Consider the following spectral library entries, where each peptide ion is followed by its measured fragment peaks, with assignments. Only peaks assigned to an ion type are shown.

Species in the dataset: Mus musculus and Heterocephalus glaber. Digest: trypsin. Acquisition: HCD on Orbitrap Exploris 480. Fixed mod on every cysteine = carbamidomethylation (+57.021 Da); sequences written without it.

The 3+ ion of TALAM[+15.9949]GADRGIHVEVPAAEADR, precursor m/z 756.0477
110.072;1641 <immonium H>
145.098;1404 <a2>
173.093;2421 <b2>
175.119;1808 <y1>
286.176;1445 <b3>
357.215;757 <b4>
361.184;663 <y3>
365.181;1172 <y7^2+>
366.177;554 <internal HVE>
519.764;545 <y10-H2O^2+>
561.270;444 <b6>
597.296;703 <y11^2+>
605.805;3474 <b12^2+>
632.303;724 <b7>
655.338;1092 <b13^2+>
698.692;836 <y20^3+>
712.327;636 <y7-NH3>
719.863;3284 <b14^2+>
729.353;10000 <y7>
734.711;874 <p-CH4SO^3+>
735.052;1309 <p-CH4SO^3+ M+1>
760.405;1072 <y14^2+>
769.394;892 <b15^2+>
828.423;2244 <y8>
881.952;2443 <y17^2+>
923.467;1566 <y18-CH4SO^2+>
923.961;2179 <y18-CH4SO^2+ M+1>
955.464;1515 <y18^2+>
957.467;3396 <y9>
958.985;2937 <y19-CH4SO^2+>
960.466;607 <b10>
990.986;1322 <y19^2+>
991.489;2216 <y19^2+ M+1>
1015.529;728 <y20-CH4SO^2+>
1045.549;765 <a11>
1047.535;898 <y20^2+>
1056.539;2078 <y10>
1073.547;2074 <b11>
Conf.: 0.99